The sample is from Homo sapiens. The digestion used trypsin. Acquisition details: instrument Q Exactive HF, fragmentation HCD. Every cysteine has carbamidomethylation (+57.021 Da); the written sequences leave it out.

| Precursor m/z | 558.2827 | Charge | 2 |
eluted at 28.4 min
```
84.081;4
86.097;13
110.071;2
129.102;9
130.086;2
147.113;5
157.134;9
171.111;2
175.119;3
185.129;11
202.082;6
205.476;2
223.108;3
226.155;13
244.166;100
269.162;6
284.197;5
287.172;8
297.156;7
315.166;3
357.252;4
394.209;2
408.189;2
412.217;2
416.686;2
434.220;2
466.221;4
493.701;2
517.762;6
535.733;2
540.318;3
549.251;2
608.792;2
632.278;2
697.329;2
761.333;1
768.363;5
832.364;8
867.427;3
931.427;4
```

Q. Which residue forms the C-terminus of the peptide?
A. Lysine [K].

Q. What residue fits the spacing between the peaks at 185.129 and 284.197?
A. Peak-to-peak difference 99.068; matches valine (V), residue mass 99.068.

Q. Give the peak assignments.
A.
84.08  immonium K-NH3
86.10  immonium L/I
110.07  immonium H
129.10  y1-H2O
130.09  y1-NH3
147.11  y1
157.13  a2
185.13  b2
284.20  b3
408.19  y3
416.69  y7++
434.22  y8-CH4SO++
466.22  y8++
632.28  y5
697.33  y6-CH4SO
761.33  y6
768.36  y7-CH4SO
832.36  y7
931.43  y8

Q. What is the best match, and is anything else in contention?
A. ALVAESHNM[Oxidation]K - 0.99

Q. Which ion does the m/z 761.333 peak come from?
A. Peak m/z 761.333 -> y6: the last 6 residues (ESHNMK), charge 1+.

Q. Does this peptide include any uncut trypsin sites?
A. Zero missed sites.

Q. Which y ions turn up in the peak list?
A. y1, y3, y5, y6, y7 and y8.